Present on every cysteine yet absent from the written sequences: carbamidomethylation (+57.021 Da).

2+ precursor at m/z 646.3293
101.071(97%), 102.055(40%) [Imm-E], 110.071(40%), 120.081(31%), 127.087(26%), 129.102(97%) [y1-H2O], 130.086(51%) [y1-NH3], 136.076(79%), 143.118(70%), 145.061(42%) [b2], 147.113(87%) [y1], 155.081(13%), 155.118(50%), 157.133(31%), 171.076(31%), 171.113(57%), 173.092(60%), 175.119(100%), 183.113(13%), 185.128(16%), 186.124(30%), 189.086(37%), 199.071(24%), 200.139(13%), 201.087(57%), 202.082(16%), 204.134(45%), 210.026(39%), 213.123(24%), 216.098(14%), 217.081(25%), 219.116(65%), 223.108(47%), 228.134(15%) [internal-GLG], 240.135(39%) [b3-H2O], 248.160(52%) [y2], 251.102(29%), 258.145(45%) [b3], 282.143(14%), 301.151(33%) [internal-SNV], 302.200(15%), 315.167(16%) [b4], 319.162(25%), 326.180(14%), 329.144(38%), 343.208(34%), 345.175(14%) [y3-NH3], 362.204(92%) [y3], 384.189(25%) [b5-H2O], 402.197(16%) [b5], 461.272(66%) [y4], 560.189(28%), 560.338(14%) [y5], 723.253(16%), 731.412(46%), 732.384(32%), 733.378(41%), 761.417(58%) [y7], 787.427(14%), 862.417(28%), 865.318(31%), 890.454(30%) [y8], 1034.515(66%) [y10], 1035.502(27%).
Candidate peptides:
1) SGLGSESNVVNTK (prob. 99%)
Modifications: none
Formula: C52H90N16O22
Precursor error: +1.9 ppm
Backbone bonds with an ion: 10 of 12
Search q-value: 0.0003
Protein's organism: Phaeodactylum tricornutum
Measured neutral mass: 1290.644 Da

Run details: The sample material stems from Phaeodactylum tricornutum. Recorded for this sample: strain: Pt1 CCMP2561; material: cells; time: 7 days. Peptides were generated by digestion with trypsin. Fragmentation was carried out by HCD, with Q Exactive HF as the instrument.